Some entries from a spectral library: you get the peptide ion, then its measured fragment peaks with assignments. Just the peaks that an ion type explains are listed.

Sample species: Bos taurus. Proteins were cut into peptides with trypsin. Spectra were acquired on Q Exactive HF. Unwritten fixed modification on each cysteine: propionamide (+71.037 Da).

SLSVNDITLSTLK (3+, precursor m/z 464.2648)
129.102,"14" = y1-H2O
130.086,"8" = y1-NH3
147.113,"18" = y1
159.113,"46" = internal SV-CO
173.128,"90" = a2
187.108,"22" = internal SV
187.145,"16" = internal IT-CO
201.124,"32" = b2
215.138,"17" = internal IT
230.077,"12" = internal ND
260.196,"14" = y2
270.144,"15" = b3-H2O
288.156,"7" = b3
361.242,"9" = y3
369.212,"12" = b4-H2O
416.177,"35" = internal SVND
448.276,"34" = y4
561.358,"21" = y5
598.282,"8" = b6-H2O
616.294,"17" = b6
662.407,"100" = y6
1004.569,"10" = y9
Estimated probability: 0.99

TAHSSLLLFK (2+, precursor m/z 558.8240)
84.081,"21" = imm K-NH3
86.097,"100" = imm L/I
110.071,"80" = imm H
120.081,"74" = imm F
129.102,"33" = y1-H2O
130.086,"27" = y1-NH3
145.097,"28" = a2
147.113,"56" = y1
173.092,"11" = b2
201.123,"17" = internal SL
227.175,"6" = internal LL
292.139,"9" = b3-H2O
294.181,"42" = y2
310.149,"19" = b3
407.264,"8" = y3
463.774,"32" = y8-H2O++
472.781,"93" = y8++
508.299,"8" = y9++
549.818,"11" = precursor-H2O++
579.280,"11" = b6-H2O
692.367,"9" = b7-H2O
710.382,"20" = b7
720.463,"11" = y6
807.500,"43" = y7
944.546,"7" = y8
Estimated probability: 0.99